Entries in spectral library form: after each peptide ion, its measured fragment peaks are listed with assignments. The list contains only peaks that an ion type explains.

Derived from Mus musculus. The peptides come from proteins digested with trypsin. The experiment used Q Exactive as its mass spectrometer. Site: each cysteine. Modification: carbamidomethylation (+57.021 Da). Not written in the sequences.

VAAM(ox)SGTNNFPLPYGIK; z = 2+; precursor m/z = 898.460
> 129.102 | 26 (y1-H2O)
> 130.087 | 15 (y1-NH3)
> 136.076 | 15 (Imm-Y)
> 143.118 | 9 (a2)
> 147.113 | 20 (y1)
> 171.113 | 32 (b2)
> 242.150 | 27 (b3)
> 290.116 | 6 (AAM(ox) internal)
> 306.115 | 5 (AM(ox)S internal)
> 317.218 | 28 (y3)
> 318.146 | 22 (PYG internal)
> 389.187 | 5 (b4)
> 431.230 | 9 (LPYG internal)
> 480.283 | 6 (y4)
> 577.336 | 100 (y5)
> 787.475 | 49 (y7)
How sure: 0.99

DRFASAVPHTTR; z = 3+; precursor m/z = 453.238
> 110.072 | 51 (Imm-H)
> 112.087 | 19 (Imm-R-NH3)
> 120.081 | 60 (Imm-F)
> 158.093 | 29 (y1-NH3)
> 175.119 | 100 (y1)
> 257.641 | 37 (y4 2+)
> 297.161 | 16 (y5-H2O 2+)
> 306.167 | 43 (y5 2+)
> 377.216 | 39 (y3)
> 514.276 | 33 (y4)
> 577.273 | 20 (b5)
> 611.327 | 83 (y5)
> 620.316 | 35 (a6)
> 648.310 | 77 (b6)
> 679.354 | 41 (p 2+)
> 747.383 | 24 (b7)
How sure: 0.99